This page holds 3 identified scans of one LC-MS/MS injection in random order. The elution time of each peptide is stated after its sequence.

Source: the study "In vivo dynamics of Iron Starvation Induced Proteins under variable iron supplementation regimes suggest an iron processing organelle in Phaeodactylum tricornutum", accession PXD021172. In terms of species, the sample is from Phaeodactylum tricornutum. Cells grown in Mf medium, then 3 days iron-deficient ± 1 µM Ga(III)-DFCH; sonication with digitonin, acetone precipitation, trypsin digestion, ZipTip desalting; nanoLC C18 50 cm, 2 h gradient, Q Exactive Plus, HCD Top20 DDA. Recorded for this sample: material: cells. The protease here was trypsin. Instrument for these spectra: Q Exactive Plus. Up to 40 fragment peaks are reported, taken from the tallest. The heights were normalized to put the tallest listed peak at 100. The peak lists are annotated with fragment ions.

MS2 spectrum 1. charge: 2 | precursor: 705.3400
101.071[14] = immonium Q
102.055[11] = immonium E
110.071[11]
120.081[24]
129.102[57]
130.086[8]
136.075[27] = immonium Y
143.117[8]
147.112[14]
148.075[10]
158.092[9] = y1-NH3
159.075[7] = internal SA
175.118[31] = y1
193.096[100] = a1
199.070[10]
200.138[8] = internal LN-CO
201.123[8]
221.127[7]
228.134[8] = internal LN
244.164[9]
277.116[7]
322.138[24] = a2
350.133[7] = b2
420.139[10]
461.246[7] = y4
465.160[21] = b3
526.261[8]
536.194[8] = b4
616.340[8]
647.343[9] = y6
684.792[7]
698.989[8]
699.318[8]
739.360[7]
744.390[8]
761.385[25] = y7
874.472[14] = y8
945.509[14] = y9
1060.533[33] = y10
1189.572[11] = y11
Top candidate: (+57.02)-YEDALNSVQSAR, high
RT: 33.4 min

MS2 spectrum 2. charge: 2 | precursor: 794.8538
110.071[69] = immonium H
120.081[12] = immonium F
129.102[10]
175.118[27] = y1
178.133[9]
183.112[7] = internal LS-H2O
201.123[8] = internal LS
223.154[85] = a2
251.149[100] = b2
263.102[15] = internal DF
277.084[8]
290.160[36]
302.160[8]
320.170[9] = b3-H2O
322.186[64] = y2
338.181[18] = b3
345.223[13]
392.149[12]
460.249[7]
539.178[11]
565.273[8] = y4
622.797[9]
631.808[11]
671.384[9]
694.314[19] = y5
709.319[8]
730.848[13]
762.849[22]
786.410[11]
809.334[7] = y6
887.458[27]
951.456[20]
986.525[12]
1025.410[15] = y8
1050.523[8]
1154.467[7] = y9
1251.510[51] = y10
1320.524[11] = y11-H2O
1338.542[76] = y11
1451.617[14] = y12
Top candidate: HLSPESEDEQDFR, high
RT: 22.5 min

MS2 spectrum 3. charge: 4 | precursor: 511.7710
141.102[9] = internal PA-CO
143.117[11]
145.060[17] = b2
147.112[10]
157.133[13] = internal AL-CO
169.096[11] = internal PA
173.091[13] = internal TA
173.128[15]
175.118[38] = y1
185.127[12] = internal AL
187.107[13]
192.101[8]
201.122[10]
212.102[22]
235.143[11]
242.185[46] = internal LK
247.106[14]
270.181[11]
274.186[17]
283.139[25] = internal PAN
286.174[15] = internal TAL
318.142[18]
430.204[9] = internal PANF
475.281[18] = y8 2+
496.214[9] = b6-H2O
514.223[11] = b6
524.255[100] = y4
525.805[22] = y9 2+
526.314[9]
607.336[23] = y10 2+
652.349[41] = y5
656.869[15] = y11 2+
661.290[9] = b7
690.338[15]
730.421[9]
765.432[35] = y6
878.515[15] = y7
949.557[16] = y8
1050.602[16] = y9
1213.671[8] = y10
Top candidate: SGSPANFAVYTALLKPHDR, very high
RT: 50.1 min